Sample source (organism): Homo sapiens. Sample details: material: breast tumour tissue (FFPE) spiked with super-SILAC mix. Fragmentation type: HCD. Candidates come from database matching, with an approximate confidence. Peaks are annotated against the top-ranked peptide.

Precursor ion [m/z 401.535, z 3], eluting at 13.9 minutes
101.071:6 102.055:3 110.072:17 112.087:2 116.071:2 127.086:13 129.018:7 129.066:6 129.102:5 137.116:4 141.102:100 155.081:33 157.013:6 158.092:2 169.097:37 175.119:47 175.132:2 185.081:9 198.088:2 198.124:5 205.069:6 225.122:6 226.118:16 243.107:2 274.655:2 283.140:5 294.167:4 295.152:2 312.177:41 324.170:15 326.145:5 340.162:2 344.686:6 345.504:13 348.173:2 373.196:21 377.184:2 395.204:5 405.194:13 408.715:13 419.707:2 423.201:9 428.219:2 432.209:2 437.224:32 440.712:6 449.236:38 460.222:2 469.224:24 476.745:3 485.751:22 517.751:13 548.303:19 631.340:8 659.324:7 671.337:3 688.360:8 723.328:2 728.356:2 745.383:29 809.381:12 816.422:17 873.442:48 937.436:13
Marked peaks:
141.102	a2
873.442	y9-CH4SO
175.119	y1
312.177	y2
449.236	y3
169.097	b2
155.081	int(PG)
437.224	y9-CH4SO(2+)
745.383	y7-CH4SO
469.224	y9(2+)
485.751	y10-CH4SO(2+)
373.196	y7-CH4SO(2+)
548.303	y4
816.422	y8-CH4SO
110.072	imm(H)
226.118	int(APG)
345.504	y10(3+)
127.086	int(PG-CO)
408.715	y8-CH4SO(2+)
937.436	y9
405.194	y7(2+)
517.751	y10(2+)
809.381	y7
688.360	y6-CH4SO
631.340	y5-CH4SO
225.122	y3(2+)
440.712	y8(2+)
129.066	int(GA)
101.071	int(GA-CO)
283.140	int(PGAG)
294.167	y2-H2O
295.152	y2-NH3
432.209	y3-NH3
274.655	y4(2+)
340.162	int(PGAGG)
348.173	y5(2+)
243.107	int(GAGG)
158.092	y1-NH3
112.087	imm(R-NH3)
Assignment: PAPGAGGM(+15.99)VHHR 99%
Mods: oxidation on M8
Calculated mass: 1201.5775 Da
Share of listed intensity explained: 86%
Source protein: Receptor tyrosine-protein kinase erbB-2 (ERBB2, P04626)
Protein positions: 1035-1046
Protein's organism: Homo sapiens
Precursor neutral mass: 1201.583 Da
Order not shown by the fragments: P1-A2